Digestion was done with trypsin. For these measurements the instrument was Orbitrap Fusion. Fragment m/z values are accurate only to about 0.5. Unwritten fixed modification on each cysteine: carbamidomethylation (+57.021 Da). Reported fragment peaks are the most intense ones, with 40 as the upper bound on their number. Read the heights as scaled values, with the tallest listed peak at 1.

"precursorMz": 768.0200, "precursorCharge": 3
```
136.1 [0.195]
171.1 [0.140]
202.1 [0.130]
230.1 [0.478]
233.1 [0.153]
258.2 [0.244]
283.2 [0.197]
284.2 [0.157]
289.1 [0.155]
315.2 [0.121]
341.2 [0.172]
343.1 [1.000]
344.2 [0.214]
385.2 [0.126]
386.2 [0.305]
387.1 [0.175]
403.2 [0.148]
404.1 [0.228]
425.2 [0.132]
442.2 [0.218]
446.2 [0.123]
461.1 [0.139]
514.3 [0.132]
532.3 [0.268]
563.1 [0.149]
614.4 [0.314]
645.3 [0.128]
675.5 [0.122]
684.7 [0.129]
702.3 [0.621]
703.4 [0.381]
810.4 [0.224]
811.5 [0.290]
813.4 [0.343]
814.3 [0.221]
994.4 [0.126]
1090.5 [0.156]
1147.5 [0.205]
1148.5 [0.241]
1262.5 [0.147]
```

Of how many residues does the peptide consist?
A total of 19 residues.

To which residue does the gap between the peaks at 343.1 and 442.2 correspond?
Measured gap 99.1 versus residue mass 99.1: a match to valine (V).

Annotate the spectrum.
403.2 -> y3 +QQK; 532.3 -> y4 +E; 645.3 -> y5 +L; 702.3 -> y6 +G; 1090.5 -> y9 +PYQ; 1147.5 -> y10 +G; 1262.5 -> y11 +D; 230.1 -> b2 +ND; 343.1 -> b3 +L; 442.2 -> b4 +V; 385.2 -> y3-H2O; 514.3 -> y4-H2O; 813.4 -> y7-NH3; 425.2 -> b4-NH3; 315.2 -> a3; 202.1 -> y3^2 or a2; 136.1 -> immonium Y; 814.3 -> y7-NH3+i

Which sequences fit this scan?
NDLVYFCQDGPYQGLEQQK (99%)